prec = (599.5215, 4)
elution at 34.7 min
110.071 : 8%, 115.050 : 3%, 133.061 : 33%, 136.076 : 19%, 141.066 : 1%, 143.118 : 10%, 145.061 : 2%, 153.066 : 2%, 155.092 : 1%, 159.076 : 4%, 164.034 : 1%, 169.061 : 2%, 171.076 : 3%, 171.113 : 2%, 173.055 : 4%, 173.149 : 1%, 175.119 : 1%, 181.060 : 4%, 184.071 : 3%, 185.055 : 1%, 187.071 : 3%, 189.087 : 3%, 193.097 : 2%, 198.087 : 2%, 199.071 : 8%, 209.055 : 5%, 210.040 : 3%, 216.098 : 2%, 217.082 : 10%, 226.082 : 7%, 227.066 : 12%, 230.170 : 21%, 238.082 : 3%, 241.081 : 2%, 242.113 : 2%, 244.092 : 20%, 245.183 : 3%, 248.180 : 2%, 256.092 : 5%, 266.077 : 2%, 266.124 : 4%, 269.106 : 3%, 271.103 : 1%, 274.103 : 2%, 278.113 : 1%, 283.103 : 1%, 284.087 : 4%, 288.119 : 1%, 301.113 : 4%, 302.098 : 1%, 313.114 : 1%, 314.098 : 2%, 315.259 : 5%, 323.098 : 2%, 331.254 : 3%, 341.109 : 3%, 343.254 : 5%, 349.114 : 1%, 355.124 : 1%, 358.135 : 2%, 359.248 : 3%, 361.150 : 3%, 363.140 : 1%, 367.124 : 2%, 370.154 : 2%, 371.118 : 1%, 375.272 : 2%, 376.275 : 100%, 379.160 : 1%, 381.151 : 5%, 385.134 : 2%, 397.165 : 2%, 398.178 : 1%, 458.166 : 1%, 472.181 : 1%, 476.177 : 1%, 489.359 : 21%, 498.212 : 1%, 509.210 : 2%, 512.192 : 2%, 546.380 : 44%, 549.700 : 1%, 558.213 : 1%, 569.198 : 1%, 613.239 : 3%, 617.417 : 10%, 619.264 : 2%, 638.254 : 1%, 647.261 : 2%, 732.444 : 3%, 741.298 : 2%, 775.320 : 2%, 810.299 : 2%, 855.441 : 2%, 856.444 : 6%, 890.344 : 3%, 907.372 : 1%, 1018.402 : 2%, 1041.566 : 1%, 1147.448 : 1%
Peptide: DQGGYTMHQDQEGDTDAGLK[+229.1629] (prob. 0.99)
Modifications: a TMT 6/10/11-plex tag on K20
Formula: C95[13C]4H152N27[15N]O39S
Calculated monoisotopic mass: 2394.0597 Da
Precursor mass error: -1.2 ppm
Bonds covered: 10 of 19
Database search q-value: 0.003
Residues the ladder does not order: D1-Q2, Y5-H8, D10-T15
Peaks accounted for: [(376.275, "y1"), (546.380, "y3"), (489.359, "y2"), (230.170, "tag ion"), (244.092, "b2"), (136.076, "immonium Y"), (227.066, "b2-NH3"), (143.118, "internal-GL-CO"), (617.417, "y4"), (217.082, "internal-DT"), (110.071, "immonium H"), (199.071, "internal-DT-H2O"), (226.082, "b2-H2O"), (256.092, "internal-GDT-H2O"), (381.151, "internal-HQD"), (284.087, "b3-NH3"), (266.124, "internal-HQ"), (173.055, "internal-GD"), (301.113, "b3"), (159.076, "internal-EG-CO"), (115.050, "internal-GG"), (341.109, "b4-NH3"), (187.071, "internal-EG"), (245.183, "y2 2+"), (269.106, "internal-MH"), (890.344, "b8"), (732.444, "y5"), (189.087, "internal-DT-CO"), (359.248, "y1-NH3"), (216.098, "a2"), (512.192, "internal-MHQD"), (145.061, "internal-GD-CO"), (1018.402, "b9"), (370.154, "internal-TMH"), (169.061, "internal-EG-H2O"), (274.103, "internal-GDT"), (509.210, "internal-HQDQ"), (358.135, "b4"), (171.113, "internal-GL"), (397.165, "internal-MHQ"), (283.103, "b3-H2O"), (498.212, "internal-TMHQ"), (379.160, "internal-GGYT"), (278.113, "internal-GGY"), (302.098, "internal-EGD"), (558.213, "b10-H2O 2+"), (288.119, "internal-TDA")]

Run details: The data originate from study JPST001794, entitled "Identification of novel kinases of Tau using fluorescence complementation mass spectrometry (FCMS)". Sampled organism(s): Homo sapiens. The study looks for new protein kinases that phosphorylate Tau, using fluorescence complementation mass spectrometry (FCMS) with Tau and kinase fluorescent fragment libraries. Candidate kinases were then tested by in vitro phosphorylation of Tau, with LC-MS/MS used to map the phosphosites. Sample details: treatment: in vitro phosphorylation by ZAP70. Proteins were cut into peptides with trypsin.